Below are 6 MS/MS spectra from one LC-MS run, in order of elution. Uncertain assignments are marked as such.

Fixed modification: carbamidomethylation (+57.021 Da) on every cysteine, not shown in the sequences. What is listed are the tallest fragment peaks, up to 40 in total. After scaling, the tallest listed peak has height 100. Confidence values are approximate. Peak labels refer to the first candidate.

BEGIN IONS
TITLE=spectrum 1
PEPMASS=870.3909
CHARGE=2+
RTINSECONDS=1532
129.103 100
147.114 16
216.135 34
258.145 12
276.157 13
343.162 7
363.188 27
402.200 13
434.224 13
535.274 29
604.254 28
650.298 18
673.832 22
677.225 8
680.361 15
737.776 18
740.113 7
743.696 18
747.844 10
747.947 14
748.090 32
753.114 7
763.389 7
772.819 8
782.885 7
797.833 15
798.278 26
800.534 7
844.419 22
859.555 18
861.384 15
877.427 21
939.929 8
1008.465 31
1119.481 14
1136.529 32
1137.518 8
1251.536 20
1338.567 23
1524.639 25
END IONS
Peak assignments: {"129.10": "y(1)-H2O", "147.11": "y(1)", "216.14": "b(2)", "258.15": "y(2)-H2O", "276.16": "y(2)", "343.16": "int(NLD)", "363.19": "y(3)", "402.20": "b(4)", "434.22": "y(4)", "535.27": "y(5)", "604.25": "b(6)", "650.30": "y(6)", "763.39": "y(7)", "861.38": "precursor-H2O++", "877.43": "y(8)", "1008.47": "y(9)", "1119.48": "y(10)-NH3", "1136.53": "y(10)", "1251.54": "y(11)", "1338.57": "y(12)", "1524.64": "y(14)"}
Putative peptide: SKGESN[Deamidated]QMNLDTASEK (fairly confident)
Formula: C68H114N20O31S; Precursor mass error: -0.4 ppm; Intensity explained: 65%; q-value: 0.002; Organism: Homo sapiens; Order not shown by the fragments: S1-K2, G3-E4

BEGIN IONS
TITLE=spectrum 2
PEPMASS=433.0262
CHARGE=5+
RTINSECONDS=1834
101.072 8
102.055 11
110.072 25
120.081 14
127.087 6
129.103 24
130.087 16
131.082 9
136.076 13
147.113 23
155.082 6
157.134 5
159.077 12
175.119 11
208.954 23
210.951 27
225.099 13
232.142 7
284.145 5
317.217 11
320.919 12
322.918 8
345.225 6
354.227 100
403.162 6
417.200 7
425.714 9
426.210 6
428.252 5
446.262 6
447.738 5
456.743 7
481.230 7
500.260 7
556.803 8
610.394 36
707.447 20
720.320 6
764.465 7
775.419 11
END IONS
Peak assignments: {"101.07": "imm(Q)", "102.06": "imm(E)", "110.07": "imm(H)", "129.10": "y(1)-H2O", "130.09": "y(1)-NH3", "147.11": "y(1)", "284.15": "b(7)+++", "317.22": "y(3)", "417.20": "b(7)-NH3++", "425.71": "b(7)++", "428.25": "y(4)-H2O", "446.26": "y(4)", "447.74": "y(8)-H2O++", "456.74": "y(8)++", "481.23": "b(8)-NH3++", "500.26": "y(9)++", "556.80": "y(10)++", "775.42": "y(7)"}
Putative peptide: IN[Deamidated]KHNNQQALSHSIEEGLK (doubtful) or INKHN[Deamidated]NQQALSHSIEEGLK (doubtful) or INKHNN[Deamidated]QQALSHSIEEGLK (doubtful) or INKHNNQ[Deamidated]QALSHSIEEGLK (doubtful)
The peaks do not settle the modification site.
Organism: Homo sapiens

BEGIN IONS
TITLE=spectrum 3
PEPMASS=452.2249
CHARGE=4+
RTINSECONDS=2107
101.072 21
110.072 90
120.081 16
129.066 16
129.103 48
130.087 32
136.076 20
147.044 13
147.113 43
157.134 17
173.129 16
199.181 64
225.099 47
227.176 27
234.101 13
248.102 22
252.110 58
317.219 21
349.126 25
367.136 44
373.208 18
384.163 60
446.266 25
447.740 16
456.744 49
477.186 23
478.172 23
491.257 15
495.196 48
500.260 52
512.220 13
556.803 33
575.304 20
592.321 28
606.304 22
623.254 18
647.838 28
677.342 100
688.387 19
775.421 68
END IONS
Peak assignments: {"101.07": "imm(Q)", "110.07": "imm(H)", "129.10": "y(1)-H2O", "130.09": "y(1)-NH3", "147.11": "y(1)", "225.10": "int(SH)", "234.10": "b(2)-H2O", "248.10": "b(4)++", "252.11": "b(2)", "317.22": "y(3)", "349.13": "b(3)-H2O", "367.14": "b(3)", "446.27": "y(4)", "447.74": "y(8)-H2O++", "456.74": "y(8)++", "477.19": "b(4)-H2O", "478.17": "b(4)-NH3", "491.26": "y(9)-H2O++", "495.20": "b(4)", "500.26": "y(9)++", "556.80": "y(10)++", "575.30": "y(5)", "592.32": "y(11)++", "623.25": "b(5)", "647.84": "y(12)-NH3++", "688.39": "y(6)", "775.42": "y(7)"}
Putative peptide: HNN[Deamidated]QQALSHSIEEGLK (fairly confident)
Formula: C75H120N24O28; Precursor mass error: +0.1 ppm; Intensity explained: 70%; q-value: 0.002; Organism: Homo sapiens; Order not shown by the fragments: H1-N2, G14-L15

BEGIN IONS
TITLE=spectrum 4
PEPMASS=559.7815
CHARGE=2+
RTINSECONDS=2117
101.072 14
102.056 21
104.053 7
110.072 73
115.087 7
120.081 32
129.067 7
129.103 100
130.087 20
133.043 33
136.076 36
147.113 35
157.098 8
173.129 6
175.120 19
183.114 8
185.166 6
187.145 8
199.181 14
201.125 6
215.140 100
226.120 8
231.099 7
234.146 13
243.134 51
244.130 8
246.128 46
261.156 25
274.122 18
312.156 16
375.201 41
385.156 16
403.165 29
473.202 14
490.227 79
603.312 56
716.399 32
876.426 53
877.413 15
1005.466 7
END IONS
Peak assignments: {"102.06": "imm(E)", "129.10": "y(1)-H2O", "130.09": "y(1)-NH3", "133.04": "imm(C(cam))", "147.11": "y(1)", "215.14": "a(2)", "243.13": "b(2)", "244.13": "y(2)-NH3", "246.13": "int(CL-CO)", "261.16": "y(2)", "274.12": "int(CL)", "375.20": "y(3)", "385.16": "b(3)-H2O", "403.17": "b(3)", "473.20": "y(4)-NH3", "490.23": "y(4)", "603.31": "y(5)", "716.40": "y(6)", "876.43": "y(7)", "1005.47": "y(8)"}
Putative peptide: LECLLN[Deamidated]NNK (fairly confident) or LECLLNN[Deamidated]NK (doubtful)
The peaks do not settle the modification site.
Formula: C46H79N13O17S; Precursor mass error: +4.2 ppm; Intensity explained: 72%; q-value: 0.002; Organism: Homo sapiens; Order not shown by the fragments: none

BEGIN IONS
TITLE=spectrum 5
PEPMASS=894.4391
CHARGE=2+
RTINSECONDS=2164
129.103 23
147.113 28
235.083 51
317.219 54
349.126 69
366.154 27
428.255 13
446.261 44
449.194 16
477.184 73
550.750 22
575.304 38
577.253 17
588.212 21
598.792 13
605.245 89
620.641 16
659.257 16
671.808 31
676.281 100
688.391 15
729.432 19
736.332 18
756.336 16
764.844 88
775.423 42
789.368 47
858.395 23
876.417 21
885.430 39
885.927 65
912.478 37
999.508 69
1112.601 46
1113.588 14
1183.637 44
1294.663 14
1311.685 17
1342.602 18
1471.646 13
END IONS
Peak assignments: {"129.10": "y(1)-H2O", "147.11": "y(1)", "235.08": "b(2)", "317.22": "y(3)", "349.13": "b(3)", "428.26": "y(4)-H2O", "446.26": "y(4)", "477.18": "b(4)", "550.75": "b(10)++", "575.30": "y(5)", "588.21": "b(5)-NH3", "605.25": "b(5)", "659.26": "b(6)-NH3", "671.81": "b(12)++", "676.28": "b(6)", "688.39": "y(6)", "736.33": "b(13)++", "756.34": "b(14)-NH3++", "764.84": "b(14)++", "775.42": "y(7)", "789.37": "b(7)", "858.40": "b(8)-H2O", "885.43": "precursor-H2O++", "885.93": "precursor-NH3++", "912.48": "y(8)", "999.51": "y(9)", "1112.60": "y(10)", "1183.64": "y(11)", "1294.66": "y(12)-NH3", "1311.69": "y(12)", "1342.60": "b(12)", "1471.65": "b(13)"}
Putative peptide: HN[Ammonia-loss]NQQALSHSIEEGLK (tentative) or HNNQ[Ammonia-loss]QALSHSIEEGLK (doubtful)
The peaks do not settle the modification site.

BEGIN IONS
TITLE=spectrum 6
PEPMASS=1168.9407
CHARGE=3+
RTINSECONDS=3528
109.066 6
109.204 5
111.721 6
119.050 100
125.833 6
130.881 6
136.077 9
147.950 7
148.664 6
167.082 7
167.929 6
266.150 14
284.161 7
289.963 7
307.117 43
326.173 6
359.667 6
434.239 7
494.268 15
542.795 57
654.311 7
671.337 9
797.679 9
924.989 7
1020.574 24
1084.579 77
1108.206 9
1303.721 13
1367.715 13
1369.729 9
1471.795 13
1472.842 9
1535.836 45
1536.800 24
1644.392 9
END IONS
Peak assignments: {"266.15": "int(PAP)", "284.16": "int(PSV)", "494.27": "y(9)++", "542.80": "y(10)++", "654.31": "b(7)-NH3", "671.34": "b(7)", "1084.58": "y(10)", "1535.84": "y(15)"}
Putative peptide: AESVANVNANTPSSELVALTPAPSVPPPTLAM[Oxidation]VSR via the M+1 peak (tentative) or AESVANVNAN[Deamidated]TPSSELVALTPAPSVPPPTLAM[Oxidation]VSR (doubtful) or AESVANVN[Deamidated]ANTPSSELVALTPAPSVPPPTLAM[Oxidation]VSR (doubtful)
The extra dalton could be deamidation or an isotope peak.

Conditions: Origin (species): Homo sapiens. Sample details: strain: K562; genotype: expressing GFP-RING1B; treatment: vehicle (DMSO); extract: GFP-Trap pull-down. The digest was prepared with trypsin. Acquired on Q Exactive with HCD.